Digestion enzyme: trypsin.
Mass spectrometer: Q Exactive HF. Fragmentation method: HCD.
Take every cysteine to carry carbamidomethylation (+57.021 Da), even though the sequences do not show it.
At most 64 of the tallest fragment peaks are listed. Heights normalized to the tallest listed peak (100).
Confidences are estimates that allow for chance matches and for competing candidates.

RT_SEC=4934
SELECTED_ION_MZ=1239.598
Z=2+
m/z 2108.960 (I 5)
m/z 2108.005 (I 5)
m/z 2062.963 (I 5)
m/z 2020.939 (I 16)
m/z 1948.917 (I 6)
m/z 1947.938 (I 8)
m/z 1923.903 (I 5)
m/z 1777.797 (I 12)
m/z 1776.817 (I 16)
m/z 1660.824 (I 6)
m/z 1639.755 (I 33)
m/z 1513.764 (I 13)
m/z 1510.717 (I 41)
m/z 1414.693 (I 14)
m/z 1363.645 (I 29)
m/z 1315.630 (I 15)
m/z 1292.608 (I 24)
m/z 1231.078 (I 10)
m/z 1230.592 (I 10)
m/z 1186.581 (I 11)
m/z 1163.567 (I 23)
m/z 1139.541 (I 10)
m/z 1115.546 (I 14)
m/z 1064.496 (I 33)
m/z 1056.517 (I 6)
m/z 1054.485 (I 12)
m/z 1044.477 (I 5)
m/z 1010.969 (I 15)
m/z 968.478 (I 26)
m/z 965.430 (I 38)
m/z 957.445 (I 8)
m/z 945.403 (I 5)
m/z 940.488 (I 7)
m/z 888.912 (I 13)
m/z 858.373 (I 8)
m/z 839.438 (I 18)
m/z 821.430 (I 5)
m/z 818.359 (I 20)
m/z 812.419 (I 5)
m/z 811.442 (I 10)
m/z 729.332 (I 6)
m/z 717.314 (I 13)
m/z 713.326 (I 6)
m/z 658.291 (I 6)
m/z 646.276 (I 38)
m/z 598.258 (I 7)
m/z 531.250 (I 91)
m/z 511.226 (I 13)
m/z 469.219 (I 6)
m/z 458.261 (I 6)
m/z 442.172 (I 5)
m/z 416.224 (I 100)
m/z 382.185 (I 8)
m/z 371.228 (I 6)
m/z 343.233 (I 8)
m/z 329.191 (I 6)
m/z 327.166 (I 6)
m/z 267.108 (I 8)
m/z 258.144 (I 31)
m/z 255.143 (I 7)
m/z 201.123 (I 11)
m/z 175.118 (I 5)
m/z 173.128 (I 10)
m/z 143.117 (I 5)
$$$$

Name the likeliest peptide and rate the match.
SLGISPFHEFAEVVFTAN[Deamidated]DSGPR
Chance of being right: 0.99

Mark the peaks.
173.13: a2
175.12: y1
201.12: b2
255.14: y2-NH3
258.14: b3
267.11: internal HE
329.19: y3
343.23: a4
371.23: b4
382.19: internal PFH
416.22: y4
458.26: b5
469.22: internal SPFH
511.23: internal PFHE
531.25: y5
646.28: y6
658.29: internal PFHEF
717.31: y7
729.33: internal PFHEFA
811.44: a8
818.36: y8
821.43: b8-H2O
839.44: b8
888.91: y16²⁺
940.49: a9
965.43: y9
968.48: b9
1010.97: y18²⁺
1054.49: y19²⁺
1064.50: y10
1115.55: b10
1139.54: y21²⁺
1163.57: y11
1186.58: b11
1230.59: p-H2O²⁺
1231.08: p-NH3²⁺
1292.61: y12
1315.63: b12
1363.65: y13
1414.69: b13
1510.72: y14
1513.76: b14
1639.76: y15
1660.82: b15
1776.82: y16
1947.94: b18
2020.94: y18
2062.96: b19

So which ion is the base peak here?
The ion y4 accounts for m/z 416.224: the last 4 residues (SGPR), charge 1+.